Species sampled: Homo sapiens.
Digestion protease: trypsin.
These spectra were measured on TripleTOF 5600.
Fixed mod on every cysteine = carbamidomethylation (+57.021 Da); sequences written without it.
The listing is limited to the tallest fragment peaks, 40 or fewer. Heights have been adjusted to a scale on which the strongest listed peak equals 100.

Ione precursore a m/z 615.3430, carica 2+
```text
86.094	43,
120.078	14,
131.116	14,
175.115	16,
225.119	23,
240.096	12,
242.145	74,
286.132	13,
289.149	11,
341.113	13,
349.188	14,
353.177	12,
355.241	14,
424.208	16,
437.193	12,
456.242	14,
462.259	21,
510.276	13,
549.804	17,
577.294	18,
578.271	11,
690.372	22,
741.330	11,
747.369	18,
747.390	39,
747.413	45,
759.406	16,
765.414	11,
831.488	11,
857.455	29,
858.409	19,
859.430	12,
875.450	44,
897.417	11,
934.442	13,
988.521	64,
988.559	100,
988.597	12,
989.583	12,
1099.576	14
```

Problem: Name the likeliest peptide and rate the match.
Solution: LQLQGLDLSSR
Assignment confidence: secure, 99%
Other possibilities: none close

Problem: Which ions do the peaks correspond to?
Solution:
L/I immonium 86.094
y1 175.115
b2-NH3 225.119
b2 242.145
y5^2 289.149
y3 349.188
b3 355.241
y4 462.259
y10-H2O^2 549.804
y5 577.294
y6 690.372
y7 747.390
y8-H2O 857.455
y8 875.450
y9 988.559
y10-NH3 1099.576